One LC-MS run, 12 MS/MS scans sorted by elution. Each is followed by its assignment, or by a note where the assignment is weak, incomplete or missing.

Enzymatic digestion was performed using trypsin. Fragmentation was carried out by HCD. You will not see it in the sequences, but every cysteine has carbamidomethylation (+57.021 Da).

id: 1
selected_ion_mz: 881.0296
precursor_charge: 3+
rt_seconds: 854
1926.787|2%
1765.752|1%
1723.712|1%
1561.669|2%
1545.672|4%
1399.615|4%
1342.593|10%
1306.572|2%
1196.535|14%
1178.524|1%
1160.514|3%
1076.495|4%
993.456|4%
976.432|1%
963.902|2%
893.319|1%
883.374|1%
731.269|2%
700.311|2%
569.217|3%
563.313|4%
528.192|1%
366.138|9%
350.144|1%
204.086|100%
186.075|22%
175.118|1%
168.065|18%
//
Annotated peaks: [(168.065, "ox HexNAc-2H2O"), (175.118, "y1"), (186.075, "ox HexNAc-H2O"), (204.086, "ox HexNAc"), (366.138, "ox HexHexNAc"), (528.192, "ox Hex2HexNAc"), (563.313, "y5"), (700.311, "Y2²⁺"), (993.456, "Y0"), (1196.535, "Y1"), (1342.593, "Y1+Fuc"), (1399.615, "Y2"), (1545.672, "Y2+Fuc"), (1561.669, "Y3"), (1723.712, "Y4")]
Potential peptides:
* N[Glycan:HexNAc5Hex3Fuc1]NSDISSTR | highly likely
Formula: C101H169N19O62; Intensity explained: 89%

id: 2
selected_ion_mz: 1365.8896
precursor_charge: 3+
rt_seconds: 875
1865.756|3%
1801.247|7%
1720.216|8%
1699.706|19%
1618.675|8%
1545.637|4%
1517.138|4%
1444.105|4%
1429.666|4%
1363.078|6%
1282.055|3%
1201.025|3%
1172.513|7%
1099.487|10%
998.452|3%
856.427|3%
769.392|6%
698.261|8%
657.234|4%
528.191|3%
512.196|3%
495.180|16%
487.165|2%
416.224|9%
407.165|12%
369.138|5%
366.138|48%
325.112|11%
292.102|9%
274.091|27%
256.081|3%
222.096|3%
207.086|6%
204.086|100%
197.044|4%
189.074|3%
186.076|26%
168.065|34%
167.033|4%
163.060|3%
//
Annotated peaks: [(168.065, "ox HexNAc-2H2O"), (186.076, "ox HexNAc-H2O"), (204.086, "ox HexNAc"), (274.091, "ox NeuAc-H2O"), (292.102, "ox NeuAc"), (366.138, "ox HexHexNAc"), (416.224, "y4"), (512.196, "ox HexHexNAcFuc"), (528.191, "ox Hex2HexNAc"), (657.234, "ox HexHexNAcNeuAc"), (769.392, "y7"), (856.427, "y8"), (1099.487, "Y1²⁺"), (1172.513, "Y1+Fuc²⁺"), (1201.025, "Y2²⁺"), (1282.055, "Y3²⁺"), (1363.078, "Y4²⁺"), (1429.666, "y13"), (1444.105, "Y5²⁺")]
Potential peptides:
* AQHN[Glycan:HexNAc5Hex4Fuc1NeuAc1]DSEQTQSPQQPGSR | highly likely
Formula: C159H255N35O90; Intensity explained: 69%

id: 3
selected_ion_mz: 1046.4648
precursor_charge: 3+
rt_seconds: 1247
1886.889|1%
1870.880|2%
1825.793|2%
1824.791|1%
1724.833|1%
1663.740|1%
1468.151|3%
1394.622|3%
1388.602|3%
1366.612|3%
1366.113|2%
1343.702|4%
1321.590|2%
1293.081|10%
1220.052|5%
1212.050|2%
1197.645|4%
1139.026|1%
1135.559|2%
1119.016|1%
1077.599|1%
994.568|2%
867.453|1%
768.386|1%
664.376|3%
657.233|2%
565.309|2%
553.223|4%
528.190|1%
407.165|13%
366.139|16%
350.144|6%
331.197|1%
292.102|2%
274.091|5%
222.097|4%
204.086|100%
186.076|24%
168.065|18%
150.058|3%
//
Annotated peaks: [(168.065, "ox HexNAc-2H2O"), (186.076, "ox HexNAc-H2O"), (204.086, "ox HexNAc"), (274.091, "ox NeuAc-H2O"), (292.102, "ox NeuAc"), (331.197, "y3"), (366.139, "ox HexHexNAc"), (528.190, "ox Hex2HexNAc"), (565.309, "b5"), (657.233, "ox HexHexNAcNeuAc"), (664.376, "b6"), (994.568, "Y0"), (1197.645, "Y1"), (1343.702, "Y1+Fuc"), (1724.833, "Y4"), (1886.889, "Y5")]
Potential peptides:
* N[Glycan:HexNAc6Hex3Fuc1NeuAc1]VTLHVPSK as its M+1 isotope | highly likely
Formula: C127H210N20O70; Intensity explained: 71%

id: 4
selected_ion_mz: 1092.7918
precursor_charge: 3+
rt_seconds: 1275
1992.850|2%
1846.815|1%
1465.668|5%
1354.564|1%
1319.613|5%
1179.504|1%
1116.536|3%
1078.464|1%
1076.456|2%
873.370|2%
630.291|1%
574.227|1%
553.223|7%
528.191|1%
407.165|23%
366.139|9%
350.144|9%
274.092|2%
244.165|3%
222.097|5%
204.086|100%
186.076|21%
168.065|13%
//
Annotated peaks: [(168.065, "ox HexNAc-2H2O"), (186.076, "ox HexNAc-H2O"), (204.086, "ox HexNAc"), (244.165, "y2"), (366.139, "ox HexHexNAc"), (528.191, "ox Hex2HexNAc"), (574.227, "b5"), (873.370, "b8"), (1116.536, "Y0"), (1319.613, "Y1"), (1465.668, "Y1+Fuc"), (1846.815, "Y4")]
Potential peptides:
* NECGILADPK carrying about 2159 Da of N-glycan of unsettled composition, taking the precursor as the M+1 isotope peak | highly likely

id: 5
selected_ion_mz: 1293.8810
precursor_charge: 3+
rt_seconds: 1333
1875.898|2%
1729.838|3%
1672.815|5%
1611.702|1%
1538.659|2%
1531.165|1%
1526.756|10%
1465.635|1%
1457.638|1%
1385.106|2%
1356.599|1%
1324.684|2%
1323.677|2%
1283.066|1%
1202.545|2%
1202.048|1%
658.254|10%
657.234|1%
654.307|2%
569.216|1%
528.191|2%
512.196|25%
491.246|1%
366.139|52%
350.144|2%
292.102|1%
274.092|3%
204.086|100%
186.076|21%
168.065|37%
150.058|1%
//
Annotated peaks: [(168.065, "ox HexNAc-2H2O"), (186.076, "ox HexNAc-H2O"), (204.086, "ox HexNAc"), (366.139, "ox HexHexNAc"), (491.246, "y4"), (528.191, "ox Hex2HexNAc"), (654.307, "y5"), (1323.677, "Y0"), (1324.684, "Y0 13C"), (1526.756, "Y1"), (1729.838, "Y2")]
Potential peptides:
* IVNETLYENTK carrying about 2556 Da of N-glycan of unsettled composition | highly likely

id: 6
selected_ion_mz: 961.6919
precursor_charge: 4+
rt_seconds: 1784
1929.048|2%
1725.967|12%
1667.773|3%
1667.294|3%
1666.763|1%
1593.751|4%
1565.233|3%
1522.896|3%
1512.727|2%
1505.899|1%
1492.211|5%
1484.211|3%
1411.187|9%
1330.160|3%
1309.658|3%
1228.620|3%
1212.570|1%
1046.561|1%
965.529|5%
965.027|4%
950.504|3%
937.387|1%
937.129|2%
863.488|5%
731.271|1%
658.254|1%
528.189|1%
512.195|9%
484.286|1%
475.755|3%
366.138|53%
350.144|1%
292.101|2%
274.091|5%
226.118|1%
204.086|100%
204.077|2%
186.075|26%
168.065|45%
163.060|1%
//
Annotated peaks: none made
Potential peptides: not identified

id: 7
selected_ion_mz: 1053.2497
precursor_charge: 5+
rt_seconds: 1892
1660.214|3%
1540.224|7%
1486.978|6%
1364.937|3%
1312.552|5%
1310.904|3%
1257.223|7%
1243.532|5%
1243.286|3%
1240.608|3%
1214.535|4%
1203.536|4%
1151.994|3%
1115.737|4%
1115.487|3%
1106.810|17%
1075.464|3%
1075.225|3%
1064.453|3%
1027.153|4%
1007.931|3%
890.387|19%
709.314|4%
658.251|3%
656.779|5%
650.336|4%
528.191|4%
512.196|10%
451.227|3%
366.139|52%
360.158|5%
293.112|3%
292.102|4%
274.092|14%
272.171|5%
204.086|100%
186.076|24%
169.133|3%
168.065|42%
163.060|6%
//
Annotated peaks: none made
Potential peptides: unknown

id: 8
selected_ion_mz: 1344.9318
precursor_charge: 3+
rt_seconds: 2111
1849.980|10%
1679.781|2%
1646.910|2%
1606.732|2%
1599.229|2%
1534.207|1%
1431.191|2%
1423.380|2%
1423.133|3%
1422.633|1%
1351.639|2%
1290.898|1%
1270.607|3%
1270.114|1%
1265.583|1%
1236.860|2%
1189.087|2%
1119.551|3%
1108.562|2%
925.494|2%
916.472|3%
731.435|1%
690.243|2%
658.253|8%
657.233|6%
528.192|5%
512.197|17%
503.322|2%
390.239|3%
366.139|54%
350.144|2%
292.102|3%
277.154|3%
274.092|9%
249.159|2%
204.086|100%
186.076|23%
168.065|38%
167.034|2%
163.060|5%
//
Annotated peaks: [(168.065, "ox HexNAc-2H2O"), (186.076, "ox HexNAc-H2O"), (204.086, "ox HexNAc"), (249.159, "a2"), (277.154, "b2"), (366.139, "ox HexHexNAc"), (390.239, "b3"), (503.322, "b4"), (512.197, "ox HexHexNAcFuc"), (528.192, "ox Hex2HexNAc"), (731.435, "b6"), (916.472, "y9"), (925.494, "Y1²⁺"), (1189.087, "Y4²⁺"), (1270.114, "Y5²⁺"), (1270.607, "Y5²⁺ 13C"), (1646.910, "Y0"), (1849.980, "Y1")]
Potential peptides:
* YIIILDPAISGNETK, glycosylated (about 2385 Da of glycan, composition uncertain), taking the precursor as the M+1 isotope peak | highly likely

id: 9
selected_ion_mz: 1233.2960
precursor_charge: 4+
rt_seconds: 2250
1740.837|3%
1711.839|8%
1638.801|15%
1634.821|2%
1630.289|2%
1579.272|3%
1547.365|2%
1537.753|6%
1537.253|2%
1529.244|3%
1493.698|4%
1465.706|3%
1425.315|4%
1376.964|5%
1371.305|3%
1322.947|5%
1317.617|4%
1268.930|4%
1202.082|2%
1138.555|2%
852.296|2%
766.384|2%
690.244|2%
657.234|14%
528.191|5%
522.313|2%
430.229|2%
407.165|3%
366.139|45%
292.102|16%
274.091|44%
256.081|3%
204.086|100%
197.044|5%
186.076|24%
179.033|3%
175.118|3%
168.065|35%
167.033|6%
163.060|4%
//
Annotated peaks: none made
Potential peptides: unknown

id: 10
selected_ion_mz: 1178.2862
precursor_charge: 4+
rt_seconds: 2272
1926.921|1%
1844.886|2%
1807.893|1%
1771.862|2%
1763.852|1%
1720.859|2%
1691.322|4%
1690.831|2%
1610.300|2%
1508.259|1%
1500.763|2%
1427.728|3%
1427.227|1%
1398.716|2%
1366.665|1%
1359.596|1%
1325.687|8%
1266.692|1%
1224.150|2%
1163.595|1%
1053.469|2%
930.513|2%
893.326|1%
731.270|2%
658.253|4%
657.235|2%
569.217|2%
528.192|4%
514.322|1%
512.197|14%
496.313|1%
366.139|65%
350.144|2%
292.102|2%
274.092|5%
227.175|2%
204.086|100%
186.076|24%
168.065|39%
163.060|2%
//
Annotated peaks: none made
Potential peptides: not identified

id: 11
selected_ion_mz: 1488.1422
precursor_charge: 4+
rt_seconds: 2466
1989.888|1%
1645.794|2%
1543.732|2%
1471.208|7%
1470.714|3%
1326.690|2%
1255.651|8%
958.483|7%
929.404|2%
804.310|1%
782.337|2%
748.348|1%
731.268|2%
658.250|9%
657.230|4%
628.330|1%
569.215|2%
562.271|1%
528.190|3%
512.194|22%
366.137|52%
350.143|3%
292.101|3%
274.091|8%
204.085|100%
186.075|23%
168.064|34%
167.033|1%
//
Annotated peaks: [(168.064, "ox HexNAc-2H2O"), (186.075, "ox HexNAc-H2O"), (204.085, "ox HexNAc"), (274.091, "ox NeuAc-H2O"), (292.101, "ox NeuAc"), (366.137, "ox HexHexNAc"), (512.194, "ox HexHexNAcFuc"), (528.190, "ox Hex2HexNAc"), (562.271, "y5"), (628.330, "y11²⁺"), (657.230, "ox HexHexNAcNeuAc"), (748.348, "y6"), (782.337, "b7"), (929.404, "b8"), (958.483, "y8"), (1255.651, "y11"), (1326.690, "y12"), (1470.714, "Y1²⁺"), (1471.208, "Y1²⁺ 13C"), (1543.732, "Y1+Fuc²⁺")]
Potential peptides:
* NPNNDQVFPNGTLAPSIPIWGGSWR carrying about 3211 Da of N-glycan of unsettled composition, taking the precursor as the M+1 isotope peak | highly likely

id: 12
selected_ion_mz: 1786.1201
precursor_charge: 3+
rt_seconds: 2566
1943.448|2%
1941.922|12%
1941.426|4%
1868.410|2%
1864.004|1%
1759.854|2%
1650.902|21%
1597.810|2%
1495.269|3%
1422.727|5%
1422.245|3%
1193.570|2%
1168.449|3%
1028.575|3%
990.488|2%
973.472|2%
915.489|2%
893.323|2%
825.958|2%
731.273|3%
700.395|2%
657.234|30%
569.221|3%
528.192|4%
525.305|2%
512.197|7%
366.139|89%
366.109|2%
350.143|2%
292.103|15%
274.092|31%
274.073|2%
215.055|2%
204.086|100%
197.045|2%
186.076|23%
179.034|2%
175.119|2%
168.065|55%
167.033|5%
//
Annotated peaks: [(168.065, "ox HexNAc-2H2O"), (175.119, "y1"), (186.076, "ox HexNAc-H2O"), (204.086, "ox HexNAc"), (274.092, "ox NeuAc-H2O"), (292.103, "ox NeuAc"), (366.139, "ox HexHexNAc"), (512.197, "ox HexHexNAcFuc"), (525.305, "int(PITNV)"), (528.192, "ox Hex2HexNAc"), (657.234, "ox HexHexNAcNeuAc"), (700.395, "y6"), (825.958, "y15²⁺"), (915.489, "y8"), (973.472, "b9-NH3"), (990.488, "b9"), (1028.575, "y9"), (1422.245, "Y1²⁺"), (1495.269, "Y1+Fuc²⁺"), (1650.902, "y15"), (1864.004, "y17")]
Potential peptides:
* SN[Glycan:HexNAc5Hex6Fuc1NeuAc2]YTPITNVPPEVTVLTNSPVELR | highly likely
Formula: C221H359N37O114; Intensity explained: 88%